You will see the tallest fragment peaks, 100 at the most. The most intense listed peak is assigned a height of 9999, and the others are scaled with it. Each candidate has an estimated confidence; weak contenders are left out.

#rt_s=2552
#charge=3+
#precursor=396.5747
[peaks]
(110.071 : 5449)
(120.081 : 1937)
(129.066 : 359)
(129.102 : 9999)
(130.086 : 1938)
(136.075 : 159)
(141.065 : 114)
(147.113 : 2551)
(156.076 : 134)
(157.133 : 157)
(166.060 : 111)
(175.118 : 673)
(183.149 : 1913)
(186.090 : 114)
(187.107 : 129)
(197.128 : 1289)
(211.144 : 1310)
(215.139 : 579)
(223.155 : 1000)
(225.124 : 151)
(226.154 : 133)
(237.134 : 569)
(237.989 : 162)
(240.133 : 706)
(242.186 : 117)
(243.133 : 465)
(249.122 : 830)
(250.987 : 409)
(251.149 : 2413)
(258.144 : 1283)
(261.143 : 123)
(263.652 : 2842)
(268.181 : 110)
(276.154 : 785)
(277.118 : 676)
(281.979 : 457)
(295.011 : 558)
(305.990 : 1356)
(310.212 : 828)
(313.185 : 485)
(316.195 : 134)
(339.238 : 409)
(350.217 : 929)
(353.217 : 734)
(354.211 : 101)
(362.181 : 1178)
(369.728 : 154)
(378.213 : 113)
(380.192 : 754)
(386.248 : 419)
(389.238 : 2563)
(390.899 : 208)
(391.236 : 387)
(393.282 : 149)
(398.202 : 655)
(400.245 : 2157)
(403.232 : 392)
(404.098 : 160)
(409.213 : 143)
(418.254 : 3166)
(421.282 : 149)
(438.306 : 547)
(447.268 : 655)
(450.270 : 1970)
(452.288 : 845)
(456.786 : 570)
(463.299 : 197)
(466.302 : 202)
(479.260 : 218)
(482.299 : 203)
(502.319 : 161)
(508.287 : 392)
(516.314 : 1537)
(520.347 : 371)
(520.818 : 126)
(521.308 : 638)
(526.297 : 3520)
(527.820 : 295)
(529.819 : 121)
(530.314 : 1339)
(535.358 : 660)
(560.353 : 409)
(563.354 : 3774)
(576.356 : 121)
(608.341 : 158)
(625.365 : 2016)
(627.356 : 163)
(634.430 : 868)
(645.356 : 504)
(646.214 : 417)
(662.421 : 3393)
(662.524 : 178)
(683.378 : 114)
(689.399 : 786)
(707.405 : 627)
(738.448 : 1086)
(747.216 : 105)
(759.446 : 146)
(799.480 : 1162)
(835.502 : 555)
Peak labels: 147.11 y1 | 276.15 y2 | 389.24 y3 | 526.30 y4 | 263.65 y4++ | 625.37 y5 | 313.19 y5++ | 738.45 y6 | 369.73 y6++ | 835.50 y7 | 418.25 y7++ | 482.30 y8++ | 225.12 b2 | 353.22 b3 | 450.27 b4 | 563.35 b5 | 662.42 b6 | 799.48 b7 | 400.25 b7++ | 456.79 b8++ | 521.31 b9++ | 129.10 y1-H2O | 130.09 y1-NH3 | 258.14 y2-H2O | 508.29 y4-H2O | 608.34 y5-NH3 | 391.24 b7-H2O++ | 197.13 a2 | 535.36 a5 | 634.43 a6 | 390.90 precursor-NH3+++ | 183.15 int. PL-CO | 211.14 int. PL | 215.14 int. LE-CO | 223.16 int. HL-CO | 226.15 int. KP | 237.13 int. VH | 242.19 int. LK | 243.13 int. LE | 251.15 int. HL | 310.21 int. PLV | 339.24 int. LKP | 350.22 int. LVH | 362.18 int. HLE-H2O | 380.19 int. HLE | 438.31 int. KPLV | 447.27 int. PLVH | 463.30 int. LVHL | 479.26 int. VHLE | 560.35 int. PLVHL | 689.40 int. PLVHLE | 110.07 immonium H
Sequence: [Gln->pyro-Glu]-QLKPLVHLEK
Posterior probability: 99%
Alternative assignments: nothing close
Molecular formula: C56H94N14O14 | Monoisotopic mass: 1186.7074 Da | Share of listed intensity explained: 79% | Bonds covered: 8 of 9 | Protein match: Mediator of RNA polymerase II transcription subunit 18 (MED18, Q9BUE0) | Residues: 192-201 | Neutral mass: 1186.702 Da

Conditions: Organism(s): Homo sapiens. Fragmentation was carried out by HCD.